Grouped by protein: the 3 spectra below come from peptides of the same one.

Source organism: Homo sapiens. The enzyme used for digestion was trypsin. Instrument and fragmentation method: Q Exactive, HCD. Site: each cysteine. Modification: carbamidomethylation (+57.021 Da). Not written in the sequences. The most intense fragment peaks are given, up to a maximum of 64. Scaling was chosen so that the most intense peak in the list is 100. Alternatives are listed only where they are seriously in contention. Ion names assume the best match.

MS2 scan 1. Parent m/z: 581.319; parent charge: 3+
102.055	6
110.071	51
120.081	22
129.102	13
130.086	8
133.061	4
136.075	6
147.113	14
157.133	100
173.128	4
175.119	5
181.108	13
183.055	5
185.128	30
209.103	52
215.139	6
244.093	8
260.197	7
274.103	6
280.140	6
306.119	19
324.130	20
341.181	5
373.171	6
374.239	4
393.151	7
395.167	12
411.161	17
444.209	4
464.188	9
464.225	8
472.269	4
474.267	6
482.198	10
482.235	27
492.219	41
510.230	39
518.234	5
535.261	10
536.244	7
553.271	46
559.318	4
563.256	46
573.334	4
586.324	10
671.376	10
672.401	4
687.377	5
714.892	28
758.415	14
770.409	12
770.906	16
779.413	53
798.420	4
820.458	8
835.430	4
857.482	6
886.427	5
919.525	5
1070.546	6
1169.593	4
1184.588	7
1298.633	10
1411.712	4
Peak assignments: 157.13 -> a2, 779.41 -> y14++, 185.13 -> b2, 714.89 -> y13++, 770.91 -> y14-NH3++, 147.11 -> y1, 129.10 -> y1-H2O, 770.41 -> y7-NH3, 586.32 -> y10++, 671.38 -> y12++, 130.09 -> y1-NH3, 260.20 -> y2, 102.06 -> imm. E, 274.10 -> int(ESG), 1070.55 -> b10, 472.27 -> y8++, 672.40 -> y6, 798.42 -> b15++, 374.24 -> y3, 559.32 -> y5
Hits:
  AIESGILDRDLANNLK (99%)

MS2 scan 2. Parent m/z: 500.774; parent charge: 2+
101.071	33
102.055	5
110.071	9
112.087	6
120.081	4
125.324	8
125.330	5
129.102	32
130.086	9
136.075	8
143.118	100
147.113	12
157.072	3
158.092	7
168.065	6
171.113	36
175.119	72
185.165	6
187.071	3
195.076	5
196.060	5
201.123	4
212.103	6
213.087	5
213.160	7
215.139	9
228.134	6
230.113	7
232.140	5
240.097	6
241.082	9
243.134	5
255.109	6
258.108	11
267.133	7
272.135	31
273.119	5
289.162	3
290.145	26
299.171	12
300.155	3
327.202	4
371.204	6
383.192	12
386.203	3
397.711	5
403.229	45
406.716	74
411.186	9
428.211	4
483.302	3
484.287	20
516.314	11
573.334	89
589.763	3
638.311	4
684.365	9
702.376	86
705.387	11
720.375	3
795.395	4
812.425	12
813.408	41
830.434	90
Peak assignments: 143.12 -> a2, 830.43 -> y7, 573.33 -> y5, 702.38 -> y6, 406.72 -> y7-H2O++, 175.12 -> y1, 403.23 -> y3, 813.41 -> y7-NH3, 171.11 -> b2, 101.07 -> imm. Q, 272.14 -> y2-H2O, 290.15 -> y2, 812.43 -> y7-H2O, 299.17 -> b3, 258.11 -> int(QE), 516.31 -> y4, 684.37 -> y6-H2O, 411.19 -> b4-NH3, 230.11 -> int(QE-CO), 158.09 -> y1-NH3, 228.13 -> int(VQ), 240.10 -> int(QE-H2O), 112.09 -> imm. R-NH3, 273.12 -> y2-NH3, 102.06 -> imm. E, 428.21 -> b4, 386.20 -> y3-NH3, 187.07 -> int(EG), 300.16 -> int(EGL)
Hits:
  AVQEGLIDR (99%)

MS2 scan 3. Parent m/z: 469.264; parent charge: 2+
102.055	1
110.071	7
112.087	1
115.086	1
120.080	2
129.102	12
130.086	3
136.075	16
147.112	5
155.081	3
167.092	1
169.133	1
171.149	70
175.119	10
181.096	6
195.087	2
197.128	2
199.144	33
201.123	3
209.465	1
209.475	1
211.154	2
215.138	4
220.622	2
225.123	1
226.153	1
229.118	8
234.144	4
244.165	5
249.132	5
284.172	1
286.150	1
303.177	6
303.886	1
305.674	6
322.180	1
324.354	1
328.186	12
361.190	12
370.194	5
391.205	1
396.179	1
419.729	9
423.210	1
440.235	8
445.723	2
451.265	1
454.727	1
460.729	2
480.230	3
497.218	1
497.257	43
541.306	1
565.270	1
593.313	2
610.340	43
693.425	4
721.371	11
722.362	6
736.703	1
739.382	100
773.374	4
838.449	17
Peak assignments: 739.38 -> y6, 171.15 -> a2, 610.34 -> y5, 497.26 -> y4, 199.14 -> b2, 838.45 -> y7, 361.19 -> y6-H2O++, 328.19 -> b3, 721.37 -> y6-H2O, 175.12 -> y1, 419.73 -> y7++, 440.24 -> y3, 229.12 -> int(VE), 110.07 -> imm. H, 305.67 -> y5++, 722.36 -> y6-NH3, 303.18 -> y2, 249.13 -> y4++, 370.19 -> y6++, 201.12 -> int(VE-CO), 480.23 -> y4-NH3, 593.31 -> y5-NH3, 195.09 -> int(GH), 102.06 -> imm. E, 112.09 -> imm. R-NH3, 286.15 -> y2-NH3, 423.21 -> y3-NH3, 167.09 -> int(GH-CO)
Hits:
  VVEIGHQR (99%)

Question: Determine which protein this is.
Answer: Microtubule-actin cross-linking factor 1, isoforms 1/2/3/4/5 (MACF1, Q9UPN3).